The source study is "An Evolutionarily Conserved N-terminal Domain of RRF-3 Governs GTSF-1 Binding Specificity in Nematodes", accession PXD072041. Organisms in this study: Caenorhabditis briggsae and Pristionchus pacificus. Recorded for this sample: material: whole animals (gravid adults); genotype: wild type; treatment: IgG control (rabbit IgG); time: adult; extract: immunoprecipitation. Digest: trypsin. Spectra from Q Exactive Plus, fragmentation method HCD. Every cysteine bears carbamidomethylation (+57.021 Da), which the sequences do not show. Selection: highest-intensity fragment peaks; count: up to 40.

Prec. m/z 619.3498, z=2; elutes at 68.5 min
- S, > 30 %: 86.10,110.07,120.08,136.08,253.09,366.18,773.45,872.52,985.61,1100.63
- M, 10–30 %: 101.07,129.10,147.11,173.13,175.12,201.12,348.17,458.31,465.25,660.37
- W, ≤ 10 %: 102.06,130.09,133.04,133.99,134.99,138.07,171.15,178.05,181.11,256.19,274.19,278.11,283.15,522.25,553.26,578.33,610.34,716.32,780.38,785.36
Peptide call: HDIVISDGLIR - 0.99
Modified residues: none; Monoisotopic mass: 1236.6826 Da; Matched intensity: 70%; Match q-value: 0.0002; Source protein: Lst-4 (WBGene00106826, A0A2A6CBA1); Neutral mass: 1236.685 Da
Ion assignments: Imm-H (110.07), b2 (253.09), Imm-L/I (86.10), y9 (985.61), y8 (872.52), y10 (1100.63), y7 (773.45), b3 (366.18), int IS-CO (173.13), b4 (465.25), y4 (458.31), y1 (175.12), y6 (660.37), int IS (201.12), b3-H2O (348.17), p-H2O^2+ (610.34), b5 (578.33)